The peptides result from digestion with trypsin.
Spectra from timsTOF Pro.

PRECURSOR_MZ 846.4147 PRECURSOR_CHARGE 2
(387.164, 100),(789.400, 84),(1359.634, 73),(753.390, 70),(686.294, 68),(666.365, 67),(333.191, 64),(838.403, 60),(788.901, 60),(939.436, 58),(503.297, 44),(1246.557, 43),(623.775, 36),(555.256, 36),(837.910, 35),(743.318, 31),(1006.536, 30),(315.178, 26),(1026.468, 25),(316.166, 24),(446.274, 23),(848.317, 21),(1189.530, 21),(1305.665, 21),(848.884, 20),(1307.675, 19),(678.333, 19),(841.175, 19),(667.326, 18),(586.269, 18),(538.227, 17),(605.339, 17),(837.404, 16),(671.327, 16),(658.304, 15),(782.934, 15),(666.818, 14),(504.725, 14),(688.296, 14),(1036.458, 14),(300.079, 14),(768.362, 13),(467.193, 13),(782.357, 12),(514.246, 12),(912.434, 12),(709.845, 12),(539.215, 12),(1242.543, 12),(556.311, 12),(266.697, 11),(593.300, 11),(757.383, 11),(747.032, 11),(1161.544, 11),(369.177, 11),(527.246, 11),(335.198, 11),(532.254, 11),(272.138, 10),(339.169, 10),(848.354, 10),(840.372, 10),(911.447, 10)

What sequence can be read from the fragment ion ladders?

Precursor m/z = 846.4147, charge = 2+, neutral mass = 1690.815 Da.

With water plus a proton (19.018) as the starting point, the y ladder from the C-terminus reads:
y2 333.191: +314.173 = a gap, perhaps K + W
y3 446.274: +113.083 = L/I
y4 503.297: +57.023 = G
y5 666.365: +163.068 = Y
y6 753.390: +87.025 = S
y? 1006.536: +253.146 = a gap, perhaps P + R
y? 1305.665: +299.129 = an unread stretch
Intact peptide (MH+) less the final y ion: 386.16 = an unread stretch

b-ion series, N-terminus onward, starting at 1.007 (a proton):
b2 272.138: +271.131 = a gap, perhaps D + R
b3 387.164: +115.026 = D
b5 555.256: +168.092 = a gap, perhaps A + P
b6 686.294: +131.038 = M
b7 743.318: +57.024 = G
b8 840.372: +97.054 = P
b9 939.436: +99.064 = V
b10 1026.468: +87.032 = S
b11 1189.530: +163.062 = Y
b12 1246.557: +57.027 = G
b13 1359.634: +113.077 = L/I
From the final b ion to the full peptide (MH+, water subtracted): 314.18 = a gap, perhaps K + W

Reading, N- to C-terminus: {271.131}D{168.092}MGPVSYGL{314.173} (unresolved stretches are given as masses). Mass does not tell L from I, so L stands for either.

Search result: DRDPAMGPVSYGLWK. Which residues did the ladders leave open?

- DR: calculated 271.128, observed 271.131
- PA: calculated 168.090, observed 168.092
- WK: calculated 314.174, observed 314.173
Its calculated mass is 1690.814 Da, and the precursor gives 1690.815.

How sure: 99%
Explained peaks:
b3 387.164
y14^2 iso1 789.400
b13 1359.634
y6 753.390
b6 686.294
y5 666.365
y2 333.191
y14^2 788.901
b9 939.436
y4 503.297
b12 1246.557
b12^2 623.775
b5 555.256
precursor-NH3^2 837.910
b7 743.318
y9 1006.536
b10 1026.468
y2-NH3 316.166
y3 446.274
b11 1189.530
y12 1305.665
b11-H2O^2 586.269
b5-NH3 538.227
precursor-H2O^2 837.404
b13-H2O^2 671.327
b10-H2O^2 504.725
b4-NH3 467.193
b2 272.138
b8 840.372